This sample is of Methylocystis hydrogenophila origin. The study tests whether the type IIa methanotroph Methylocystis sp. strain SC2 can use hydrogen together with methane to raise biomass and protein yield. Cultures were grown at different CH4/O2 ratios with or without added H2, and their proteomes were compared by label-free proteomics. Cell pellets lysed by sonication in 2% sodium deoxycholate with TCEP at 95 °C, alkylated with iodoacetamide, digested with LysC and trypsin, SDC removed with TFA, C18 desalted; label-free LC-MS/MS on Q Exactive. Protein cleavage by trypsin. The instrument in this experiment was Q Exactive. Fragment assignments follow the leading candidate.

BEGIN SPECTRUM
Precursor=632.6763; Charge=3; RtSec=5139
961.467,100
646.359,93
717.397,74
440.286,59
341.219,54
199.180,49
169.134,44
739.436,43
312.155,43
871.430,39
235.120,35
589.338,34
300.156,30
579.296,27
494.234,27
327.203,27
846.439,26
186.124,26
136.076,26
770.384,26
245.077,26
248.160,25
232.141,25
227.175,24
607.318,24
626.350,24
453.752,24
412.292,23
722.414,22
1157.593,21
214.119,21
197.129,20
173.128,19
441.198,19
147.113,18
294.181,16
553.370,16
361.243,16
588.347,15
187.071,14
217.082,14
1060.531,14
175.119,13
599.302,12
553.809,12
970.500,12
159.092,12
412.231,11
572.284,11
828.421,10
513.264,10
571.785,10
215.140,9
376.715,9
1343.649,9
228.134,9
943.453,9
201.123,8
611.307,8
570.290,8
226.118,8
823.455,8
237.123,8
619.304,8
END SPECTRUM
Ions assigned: 961.467 (y(9)+) | 646.359 (y(6)+) | 717.397 (y(7)+) | 440.286 (b(4)+) | 341.219 (b(3)+) | 199.180 (a(2)+) | 169.134 (int. PV-CO) | 739.436 (b(7)+) | 312.155 (int. PVD) | 589.338 (y(5)+) | 300.156 (int. IGE) | 579.296 (y(11)++) | 327.203 (int. INV) | 846.439 (y(8)+) | 186.124 (int. NV-CO) | 245.077 (int. DE) | 248.160 (y(2)+) | 227.175 (b(2)+) | 412.292 (a(4)+) | 722.414 (b(7)-NH3+) | 1157.593 (y(11)+) | 214.119 (int. NV) | 197.129 (int. PV) | 441.198 (int. EPVD) | 147.113 (y(1)+) | 553.370 (b(5)+) | 361.243 (y(3)+) | 187.071 (int. GE) | 217.082 (int. DE-CO) | 1060.531 (y(10)+) | 828.421 (y(8)-H2O+) | 215.140 (int. LT) | 1343.649 (y(13)+) | 228.134 (int. IN) | 943.453 (y(9)-H2O+) | 570.290 (y(11)-H2O++) | 226.118 (int. AGP)
Leading candidate: IINVIGEPVDEAGPMLTK
Confidence: 99%
Other possibilities: none
Calculated monoisotopic mass: 1895.0074 Da
Mass error: -0.2 ppm
Cleavages seen: 14 of 17
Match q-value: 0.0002
Measured neutral mass: 1895.007 Da